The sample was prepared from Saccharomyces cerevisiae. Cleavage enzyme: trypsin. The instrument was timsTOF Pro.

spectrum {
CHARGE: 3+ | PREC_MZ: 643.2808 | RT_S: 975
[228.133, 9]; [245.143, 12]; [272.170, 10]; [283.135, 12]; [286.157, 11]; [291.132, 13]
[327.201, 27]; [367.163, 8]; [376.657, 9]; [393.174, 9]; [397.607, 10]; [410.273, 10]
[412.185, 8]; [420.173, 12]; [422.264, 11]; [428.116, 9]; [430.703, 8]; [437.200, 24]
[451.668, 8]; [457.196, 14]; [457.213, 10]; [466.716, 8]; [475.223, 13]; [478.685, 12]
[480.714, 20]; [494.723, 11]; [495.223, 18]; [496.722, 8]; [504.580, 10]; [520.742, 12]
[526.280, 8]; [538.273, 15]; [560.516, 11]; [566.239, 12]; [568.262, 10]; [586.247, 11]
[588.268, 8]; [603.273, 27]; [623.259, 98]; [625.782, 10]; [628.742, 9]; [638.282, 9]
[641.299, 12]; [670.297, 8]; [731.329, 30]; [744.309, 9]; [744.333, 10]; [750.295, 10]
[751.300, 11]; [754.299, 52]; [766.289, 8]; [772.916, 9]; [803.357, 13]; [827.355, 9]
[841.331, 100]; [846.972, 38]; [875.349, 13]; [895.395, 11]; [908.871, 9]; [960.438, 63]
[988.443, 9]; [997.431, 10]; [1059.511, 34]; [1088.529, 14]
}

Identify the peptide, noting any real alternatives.
IMTEQEAQGVSMGEMMR
Conf.: high, 99%
Also possible: -

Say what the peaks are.
mz,ion
420.173,y3-NH3
437.200,y3
457.213,b4-H2O
475.223,b4
566.239,y4
586.247,b5-NH3
603.273,b5
623.259,y5
754.299,y6
803.357,b7
841.331,y7
960.438,a9
988.443,b9
997.431,y9

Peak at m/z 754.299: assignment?
You are looking at y6 at m/z 754.299, which corresponds to the last 6 residues (MGEMMR), charge 1+.

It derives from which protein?
Polyamine transporter 3 (TPO3, Q06451), residues 380 to 396.